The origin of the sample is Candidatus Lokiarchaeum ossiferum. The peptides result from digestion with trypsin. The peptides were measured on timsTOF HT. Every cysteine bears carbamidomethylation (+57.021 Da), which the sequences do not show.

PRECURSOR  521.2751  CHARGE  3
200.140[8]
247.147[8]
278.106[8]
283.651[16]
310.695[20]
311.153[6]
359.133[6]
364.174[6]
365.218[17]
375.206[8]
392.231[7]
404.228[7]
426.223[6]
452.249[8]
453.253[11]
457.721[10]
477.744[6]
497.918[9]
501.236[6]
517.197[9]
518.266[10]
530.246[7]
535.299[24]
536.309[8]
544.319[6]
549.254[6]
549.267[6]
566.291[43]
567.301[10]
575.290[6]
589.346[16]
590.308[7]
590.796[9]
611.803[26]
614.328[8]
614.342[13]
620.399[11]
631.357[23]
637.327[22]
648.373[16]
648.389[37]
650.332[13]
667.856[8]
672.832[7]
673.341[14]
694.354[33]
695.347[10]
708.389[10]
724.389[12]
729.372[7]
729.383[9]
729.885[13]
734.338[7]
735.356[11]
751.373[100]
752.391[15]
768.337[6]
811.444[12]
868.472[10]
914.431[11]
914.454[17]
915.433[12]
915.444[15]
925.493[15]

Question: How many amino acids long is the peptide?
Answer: 15 residues.

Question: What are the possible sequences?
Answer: NLIHGLYGGANSFAK
Reliability: high

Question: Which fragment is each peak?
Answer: 365.218 is y3 +FAK; 452.249 is y4 +S; 566.291 is y5 +N; 283.651 is y5^2; 637.327 is y6 +A; 694.354 is y7 +G; 751.373 is y8 +G; 914.431 is y9 +Y; 457.721 is y9^2; 667.856 is y13^2; 724.389 is y14^2 +L; 535.299 is b5; 648.389 is b6 +L; 811.444 is b7 +Y; 868.472 is b8 +G; 925.493 is b9 +G; 672.832 is b13^2; 549.267 is y5-NH3; 734.338 is y8-NH3; 518.266 is b5-NH3; 631.357 is b6-NH3; 426.223 is b8-NH3^2; 590.308 is b12-H2O^2; 590.796 is b12-NH3^2; 200.140 is a2

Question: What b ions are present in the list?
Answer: b5, b6, b7, b8, b9 and b13.